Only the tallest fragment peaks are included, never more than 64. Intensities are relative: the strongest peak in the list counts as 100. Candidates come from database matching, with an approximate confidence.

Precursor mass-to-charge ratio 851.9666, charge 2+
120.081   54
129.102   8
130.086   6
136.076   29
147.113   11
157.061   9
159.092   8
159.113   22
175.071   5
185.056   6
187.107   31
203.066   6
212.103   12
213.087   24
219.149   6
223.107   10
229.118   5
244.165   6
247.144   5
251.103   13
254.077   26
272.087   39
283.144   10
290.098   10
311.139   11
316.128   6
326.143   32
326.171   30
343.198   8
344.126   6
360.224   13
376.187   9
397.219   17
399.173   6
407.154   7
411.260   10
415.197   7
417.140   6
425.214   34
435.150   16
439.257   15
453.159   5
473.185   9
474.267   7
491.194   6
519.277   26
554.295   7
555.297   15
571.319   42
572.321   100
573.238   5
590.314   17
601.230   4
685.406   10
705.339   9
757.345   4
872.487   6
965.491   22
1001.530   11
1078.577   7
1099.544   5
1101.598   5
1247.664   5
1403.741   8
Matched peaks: y1 +K = 147.113, y5 = 519.277, y6 +A = 590.314, y7 +D = 705.339, y9 +IF = 965.491, y10 +I = 1078.577, y13 +PDL = 1403.741, b2 +SV = 187.107, y1-H2O = 129.102, y1-NH3 = 130.086, a2 = 159.113, int. LPD = 326.171, int. IFD = 376.187, int. LPDL = 439.257, imm(F) = 120.081
Ranked matches:
  SVLPDLIIFDAPSTSK | 0.99
Error: -0.1 ppm
Matched intensity: 30%
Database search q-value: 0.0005
Observed mass: 1701.919 Da

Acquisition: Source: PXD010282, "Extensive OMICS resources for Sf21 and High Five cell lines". Species listed for the study: Spodoptera frugiperda and Trichoplusia ni. Sample conditions: strain: Sf21; material: cells; extract: tryptic peptides, high pH reversed-phase prefractionated; method: MaxQuant Andromeda peak list, HCD FTMS. Protease: trypsin. Fragment peaks have been charge-reduced to 1+ wherever their charge could be determined.